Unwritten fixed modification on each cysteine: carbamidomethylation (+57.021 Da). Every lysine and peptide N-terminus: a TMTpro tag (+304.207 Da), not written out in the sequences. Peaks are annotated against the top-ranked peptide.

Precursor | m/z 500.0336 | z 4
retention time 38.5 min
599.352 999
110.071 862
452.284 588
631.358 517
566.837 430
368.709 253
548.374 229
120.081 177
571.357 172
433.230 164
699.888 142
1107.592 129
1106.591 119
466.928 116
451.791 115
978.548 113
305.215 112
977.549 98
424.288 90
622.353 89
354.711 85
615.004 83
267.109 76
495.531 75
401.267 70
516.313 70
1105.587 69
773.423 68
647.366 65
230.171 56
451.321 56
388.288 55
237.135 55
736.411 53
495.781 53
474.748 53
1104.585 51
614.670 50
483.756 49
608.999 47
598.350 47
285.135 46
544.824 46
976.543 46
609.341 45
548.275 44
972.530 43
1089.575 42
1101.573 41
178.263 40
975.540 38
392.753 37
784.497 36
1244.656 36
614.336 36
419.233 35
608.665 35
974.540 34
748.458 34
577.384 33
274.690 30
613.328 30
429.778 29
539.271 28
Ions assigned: 451.32 is y1 | 548.37 is y2 | 274.69 is y2 2+ | 401.27 is y4 2+ | 451.79 is y5 2+ | 516.31 is y6 2+ | 566.84 is y7 2+ | 631.36 is y8 2+ | 699.89 is y9 2+ | 466.93 is y9 3+ | 773.42 is y10 2+ | 452.28 is b1 | 599.35 is b2 | 736.41 is b3 | 368.71 is b3 2+ | 433.23 is b4 2+ | 483.76 is b5 2+ | 548.28 is b6 2+ | 784.50 is y4-NH3 | 392.75 is y4-NH3 2+ | 622.35 is y8-H2O 2+ | 474.75 is b5-H2O 2+ | 539.27 is b6-H2O 2+ | 424.29 is a1 | 571.36 is a2 | 495.53 is prec-H2O 4+ | 495.78 is prec-NH3 4+ | 267.11 is internal HE | 285.14 is internal FH | 110.07 is immonium H | 120.08 is immonium F | 305.22 is cleaved tag
Peptide call: FFHETETPRPK
Estimated probability: 99%
Formula: C80[13C]14H143N19[15N]4O24; Calculated mass: 1996.1027 Da; Mass error: +1.3 ppm; Matched intensity: 77%; Bonds covered: 9 of 10; Protein: NADH dehydrogenase [ubiquinone] 1 alpha subcomplex subunit 6 (Ndufa6, Q9CQZ5); Residues: 109-119; Organism: Mus musculus

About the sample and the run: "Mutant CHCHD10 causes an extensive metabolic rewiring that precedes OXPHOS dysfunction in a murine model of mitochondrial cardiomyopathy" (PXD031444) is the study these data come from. The analysed material came from Mus musculus. The sample: material: heart. Protease used: trypsin. The measurements used Orbitrap Fusion Lumos as the mass spectrometer and HCD for fragmentation.